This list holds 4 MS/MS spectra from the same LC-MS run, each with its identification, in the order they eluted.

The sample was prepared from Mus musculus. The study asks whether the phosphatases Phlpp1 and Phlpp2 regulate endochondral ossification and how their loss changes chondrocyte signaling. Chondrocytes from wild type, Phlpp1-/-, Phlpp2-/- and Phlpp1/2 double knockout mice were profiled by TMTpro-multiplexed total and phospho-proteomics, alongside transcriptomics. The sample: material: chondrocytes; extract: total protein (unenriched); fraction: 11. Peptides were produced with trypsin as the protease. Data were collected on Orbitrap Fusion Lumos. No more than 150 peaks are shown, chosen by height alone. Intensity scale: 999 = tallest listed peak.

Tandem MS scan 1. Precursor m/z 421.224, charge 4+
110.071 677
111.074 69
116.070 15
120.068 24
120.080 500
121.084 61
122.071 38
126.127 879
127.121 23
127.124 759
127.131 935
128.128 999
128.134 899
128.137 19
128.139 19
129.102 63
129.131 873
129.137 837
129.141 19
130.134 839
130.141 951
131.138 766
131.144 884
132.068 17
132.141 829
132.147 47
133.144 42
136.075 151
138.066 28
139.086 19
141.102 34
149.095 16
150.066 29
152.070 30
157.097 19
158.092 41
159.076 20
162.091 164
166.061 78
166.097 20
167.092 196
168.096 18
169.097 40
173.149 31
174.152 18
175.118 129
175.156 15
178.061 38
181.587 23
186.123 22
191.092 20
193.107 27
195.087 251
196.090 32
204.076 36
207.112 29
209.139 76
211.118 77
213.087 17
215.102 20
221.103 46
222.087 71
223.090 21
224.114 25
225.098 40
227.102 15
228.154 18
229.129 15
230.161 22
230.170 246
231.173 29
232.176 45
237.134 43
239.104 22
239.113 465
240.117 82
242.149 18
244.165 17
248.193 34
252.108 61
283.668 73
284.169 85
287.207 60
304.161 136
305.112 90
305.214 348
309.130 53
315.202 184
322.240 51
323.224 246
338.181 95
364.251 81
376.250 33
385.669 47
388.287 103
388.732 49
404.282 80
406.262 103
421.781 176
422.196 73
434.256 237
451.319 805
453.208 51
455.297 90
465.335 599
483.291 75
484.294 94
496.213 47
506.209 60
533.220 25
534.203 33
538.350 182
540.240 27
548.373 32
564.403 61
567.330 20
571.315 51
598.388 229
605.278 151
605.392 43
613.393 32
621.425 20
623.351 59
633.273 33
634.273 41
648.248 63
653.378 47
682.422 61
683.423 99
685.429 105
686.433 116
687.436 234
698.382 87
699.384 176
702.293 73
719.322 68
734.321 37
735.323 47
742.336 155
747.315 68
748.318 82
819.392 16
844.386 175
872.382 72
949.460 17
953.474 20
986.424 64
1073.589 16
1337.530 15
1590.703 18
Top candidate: THVDSHGHNVFK[TMTpro] [0.99]
Ions assigned: reporter ion 128.128; reporter ion 130.141; reporter ion 127.131; reporter ion 128.134; reporter ion 131.144; reporter ion 126.127; reporter ion 129.131; reporter ion 130.134; reporter ion 129.137; reporter ion 132.141; y1 451.319; reporter ion 131.138; reporter ion 127.124; Imm-H 110.071; Imm-F 120.080; b2 239.113; intact tag 305.214; y2 598.388; b3 338.181; b2+i 240.117; a2 211.118; Imm-H+i 111.074; Imm-F+i 121.084; int GHN 309.130; b4 453.208; reporter ion 132.147; b2-H2O 221.103; reporter ion 133.144; b7 734.321; b5 540.240; reporter ion 127.121; reporter ion 128.137; reporter ion 129.141; reporter ion 128.139

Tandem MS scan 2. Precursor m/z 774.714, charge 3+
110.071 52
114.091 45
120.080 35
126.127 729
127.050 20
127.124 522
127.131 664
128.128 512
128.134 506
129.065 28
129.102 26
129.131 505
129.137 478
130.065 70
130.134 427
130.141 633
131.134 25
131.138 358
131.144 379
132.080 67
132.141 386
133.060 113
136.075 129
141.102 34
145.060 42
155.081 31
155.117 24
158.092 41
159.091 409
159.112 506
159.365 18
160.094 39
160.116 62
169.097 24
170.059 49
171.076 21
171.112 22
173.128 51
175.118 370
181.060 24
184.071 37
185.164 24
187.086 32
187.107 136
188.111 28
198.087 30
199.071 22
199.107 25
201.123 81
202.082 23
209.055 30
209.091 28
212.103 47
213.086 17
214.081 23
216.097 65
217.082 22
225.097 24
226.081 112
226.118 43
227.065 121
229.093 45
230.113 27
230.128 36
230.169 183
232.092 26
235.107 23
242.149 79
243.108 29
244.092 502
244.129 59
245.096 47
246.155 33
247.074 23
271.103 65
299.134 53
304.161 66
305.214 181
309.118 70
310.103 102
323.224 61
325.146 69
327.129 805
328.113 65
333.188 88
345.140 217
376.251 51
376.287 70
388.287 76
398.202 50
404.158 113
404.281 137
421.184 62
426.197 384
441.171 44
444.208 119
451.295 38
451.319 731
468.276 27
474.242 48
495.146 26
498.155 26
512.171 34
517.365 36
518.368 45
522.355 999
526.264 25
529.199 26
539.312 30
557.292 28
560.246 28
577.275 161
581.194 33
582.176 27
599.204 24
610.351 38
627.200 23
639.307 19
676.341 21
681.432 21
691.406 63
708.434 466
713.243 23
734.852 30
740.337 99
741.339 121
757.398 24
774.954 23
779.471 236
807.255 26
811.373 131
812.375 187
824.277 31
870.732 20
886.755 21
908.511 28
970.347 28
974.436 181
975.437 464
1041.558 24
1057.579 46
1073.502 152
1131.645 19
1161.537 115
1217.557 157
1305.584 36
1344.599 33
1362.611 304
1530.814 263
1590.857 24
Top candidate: DQTVIQNTDGNNNEAWAK[TMTpro] [0.99]
Ions assigned: y2 522.355; b3-H2O 327.129; y1 451.319; reporter ion 126.127; reporter ion 127.131; reporter ion 130.141; reporter ion 127.124; reporter ion 128.128; reporter ion 128.134; reporter ion 129.131; b2 244.092; reporter ion 129.137; y3 708.434; reporter ion 130.134; Imm-W 159.091; reporter ion 132.141; b4-H2O 426.197; reporter ion 131.144; reporter ion 131.138; y4 779.471; b3 345.140; intact tag 305.214; b2-NH3 227.065; b4 444.208; b2-H2O 226.081; int TV 201.123; int IQ 242.149; a2 216.097; b3-NH3 328.113; y3-NH3 691.406; int TV-CO 173.128; b2+i 245.096; int QT-H2O 212.103; int NN 229.093; Imm-W+i 160.094; int QN 243.108; b5 557.292; y5 908.511; int QT 230.113; reporter ion 131.134; int TD-H2O 199.071; int TD 217.082

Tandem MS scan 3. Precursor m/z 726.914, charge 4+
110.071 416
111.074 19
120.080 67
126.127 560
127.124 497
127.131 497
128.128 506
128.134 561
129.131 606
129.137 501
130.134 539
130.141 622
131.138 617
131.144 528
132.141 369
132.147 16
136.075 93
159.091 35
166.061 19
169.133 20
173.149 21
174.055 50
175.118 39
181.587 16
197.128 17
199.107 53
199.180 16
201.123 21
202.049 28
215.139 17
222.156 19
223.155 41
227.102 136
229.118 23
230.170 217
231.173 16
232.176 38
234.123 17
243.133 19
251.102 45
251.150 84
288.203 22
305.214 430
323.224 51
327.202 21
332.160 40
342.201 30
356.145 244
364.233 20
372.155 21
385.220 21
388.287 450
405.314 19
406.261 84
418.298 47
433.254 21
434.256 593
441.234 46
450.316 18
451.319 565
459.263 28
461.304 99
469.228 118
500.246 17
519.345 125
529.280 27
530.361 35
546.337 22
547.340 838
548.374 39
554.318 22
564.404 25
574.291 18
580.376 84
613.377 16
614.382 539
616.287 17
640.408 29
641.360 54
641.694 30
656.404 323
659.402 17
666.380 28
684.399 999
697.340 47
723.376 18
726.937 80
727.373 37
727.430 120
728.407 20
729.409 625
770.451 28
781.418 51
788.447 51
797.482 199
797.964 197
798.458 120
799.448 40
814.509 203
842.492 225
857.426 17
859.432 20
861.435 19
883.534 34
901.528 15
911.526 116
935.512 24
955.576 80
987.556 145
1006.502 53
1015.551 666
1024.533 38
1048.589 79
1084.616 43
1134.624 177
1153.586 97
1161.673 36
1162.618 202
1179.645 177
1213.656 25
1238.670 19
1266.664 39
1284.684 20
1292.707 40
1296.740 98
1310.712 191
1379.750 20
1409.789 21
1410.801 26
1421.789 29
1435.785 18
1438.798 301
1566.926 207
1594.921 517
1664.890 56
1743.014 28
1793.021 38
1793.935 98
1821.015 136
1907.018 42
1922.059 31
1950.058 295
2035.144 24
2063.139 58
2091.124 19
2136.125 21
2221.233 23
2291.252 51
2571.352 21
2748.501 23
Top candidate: [TMTpro]-EIHLW[Dioxidation]FK[TMTpro]PEELIDYK[TMTpro] [0.90]
Ions assigned: b3 684.399; b2 547.340; b5 1015.551; y3 729.409; reporter ion 130.141; reporter ion 131.138; reporter ion 129.131; b1 434.256; y1 451.319; reporter ion 128.134; reporter ion 126.127; reporter ion 130.134; y2 614.382; reporter ion 131.144; b7 1594.921; reporter ion 128.128; reporter ion 129.137; reporter ion 127.124; reporter ion 127.131; intact tag 305.214; Imm-H 110.071; reporter ion 132.141; a3 656.404; b10 1950.058; int PEE 356.145; y4 842.492; a7 1566.926; b6 1162.618; b4 797.482; b7²⁺ 797.964; y8 1310.712; y13²⁺ 1179.645; a6 1134.624; a5 987.556; b9 1821.015; int PE 227.102; a2 519.345; b7²⁺+i 798.458; int PEEL 469.228; int LW[Dioxidation]FK[TMTpro] 911.526; Imm-Y 136.075; int FK[TMTpro] 580.376; a1 406.261; int IH 251.150; y5 955.576; Imm-F 120.080; b11 2063.139; int PE-CO 199.107; int K[TMTpro]PEE 788.447; b13 2291.252; int PEELID 697.340; y6 1084.616; int IH-CO 223.155; int LW[Dioxidation] 332.160; y8-H2O 1292.707; a9 1793.021; int K[TMTpro]P 530.361; Imm-W 159.091; a10 1922.059; int LID 342.201; y9 1743.014; y7 1213.656; a11 2035.144; y12 2221.233; int ID 229.118; int ID-CO 201.123; int IHL 364.233; y11-NH3 2091.124; int EL 243.133; Imm-H+i 111.074; int HLW[Dioxidation]F 616.287; int K[TMTpro]PE 659.402; int EL-CO 215.139; reporter ion 132.147

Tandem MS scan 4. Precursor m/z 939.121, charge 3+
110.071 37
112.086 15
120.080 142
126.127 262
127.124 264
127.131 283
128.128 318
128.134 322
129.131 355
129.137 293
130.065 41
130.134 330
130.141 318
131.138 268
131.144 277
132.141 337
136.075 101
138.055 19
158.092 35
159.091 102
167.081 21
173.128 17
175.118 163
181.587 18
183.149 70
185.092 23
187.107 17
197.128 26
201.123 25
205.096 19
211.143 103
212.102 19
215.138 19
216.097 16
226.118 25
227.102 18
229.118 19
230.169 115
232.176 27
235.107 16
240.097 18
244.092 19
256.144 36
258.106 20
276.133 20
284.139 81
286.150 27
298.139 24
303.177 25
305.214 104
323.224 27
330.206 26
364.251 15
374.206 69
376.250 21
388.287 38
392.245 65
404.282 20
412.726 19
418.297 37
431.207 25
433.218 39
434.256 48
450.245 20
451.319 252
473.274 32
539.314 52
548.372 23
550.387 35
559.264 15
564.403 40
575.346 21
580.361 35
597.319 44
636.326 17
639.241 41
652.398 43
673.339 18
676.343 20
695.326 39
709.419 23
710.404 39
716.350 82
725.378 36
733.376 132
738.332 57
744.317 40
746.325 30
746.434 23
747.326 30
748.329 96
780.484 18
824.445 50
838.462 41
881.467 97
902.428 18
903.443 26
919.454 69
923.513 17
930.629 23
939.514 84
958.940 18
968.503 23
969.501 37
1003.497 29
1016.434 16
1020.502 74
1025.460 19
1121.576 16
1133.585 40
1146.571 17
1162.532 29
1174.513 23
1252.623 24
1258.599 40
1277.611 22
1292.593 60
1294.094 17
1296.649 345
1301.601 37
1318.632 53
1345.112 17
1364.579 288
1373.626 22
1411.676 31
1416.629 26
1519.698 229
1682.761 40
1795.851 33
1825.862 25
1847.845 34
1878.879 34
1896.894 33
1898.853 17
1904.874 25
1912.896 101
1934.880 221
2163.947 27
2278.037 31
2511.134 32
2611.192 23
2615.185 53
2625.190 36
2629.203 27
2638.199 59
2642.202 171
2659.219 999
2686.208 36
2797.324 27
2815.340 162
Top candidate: [TMTpro]-SFLGGDSPSMVDYLTWPWFQR + a sodium ion in place of a proton (+21.982 Da) (site open) [0.90]
Ions assigned: reporter ion 129.131; y9 1296.649; reporter ion 132.141; reporter ion 130.134; reporter ion 128.134; reporter ion 128.128; reporter ion 130.141; reporter ion 129.137; reporter ion 127.131; reporter ion 131.144; reporter ion 131.138; reporter ion 127.124; reporter ion 126.127; b12 1519.698; y1 175.118; precursor 2815.340; Imm-F 120.080; y5 733.376; intact tag 305.214; Imm-W 159.091; Imm-Y 136.075; y15 1912.896; y5-NH3 716.350; y7 1020.502; y6 919.454; b1 392.245; b2 539.314; b3 652.398; b13 1682.761; y8 1133.585; y3-NH3 433.218; y1-NH3 158.092; b15-H2O 1878.879; b14 1795.851; b15 1896.894; y10 1411.676; y18 2163.947; y2-NH3 286.150; b6 903.443; y14 1825.862; int PWF 431.207; y2 303.177; b4 709.419; y3 450.245; y16²⁺ 1025.460; y6-NH3 902.428; y4 636.326; int PWFQ 559.264; Imm-R-NH3 112.086; a1 364.251